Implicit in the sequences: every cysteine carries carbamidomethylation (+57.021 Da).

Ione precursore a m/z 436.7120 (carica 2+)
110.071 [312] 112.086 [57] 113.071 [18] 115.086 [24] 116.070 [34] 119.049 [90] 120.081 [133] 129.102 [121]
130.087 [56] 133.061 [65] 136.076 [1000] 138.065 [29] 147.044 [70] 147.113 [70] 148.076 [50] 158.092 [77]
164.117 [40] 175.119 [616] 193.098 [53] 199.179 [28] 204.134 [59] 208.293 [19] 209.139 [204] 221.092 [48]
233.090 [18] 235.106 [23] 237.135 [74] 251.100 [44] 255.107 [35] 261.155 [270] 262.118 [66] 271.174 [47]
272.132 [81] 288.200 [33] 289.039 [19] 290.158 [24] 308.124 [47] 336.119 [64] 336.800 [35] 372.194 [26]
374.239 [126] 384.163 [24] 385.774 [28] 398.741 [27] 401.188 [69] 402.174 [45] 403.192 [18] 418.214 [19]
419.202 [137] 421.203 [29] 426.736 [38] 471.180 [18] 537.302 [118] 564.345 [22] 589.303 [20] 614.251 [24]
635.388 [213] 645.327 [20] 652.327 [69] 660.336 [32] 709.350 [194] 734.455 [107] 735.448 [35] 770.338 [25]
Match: YGN[Deamidated]YIGGK
Probability: 0.99
Chemical formula: C40H57N9O13; Precursor error: +2.1 ppm; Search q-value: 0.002; Neutral mass: 871.409 Da; Residues the ladder does not order: none
Fragment matches:
y1	147.11
y2	204.13
y3	261.16
y4	374.24
y5	537.30
y6	652.33
y7	709.35
b2	221.09
b3	336.12
y1-H2O	129.10
y1-NH3	130.09
a2	193.10
a3	308.12
imm. Y	136.08

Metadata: Proteolysis: trypsin. Spectra were recorded on Q Exactive using HCD fragmentation.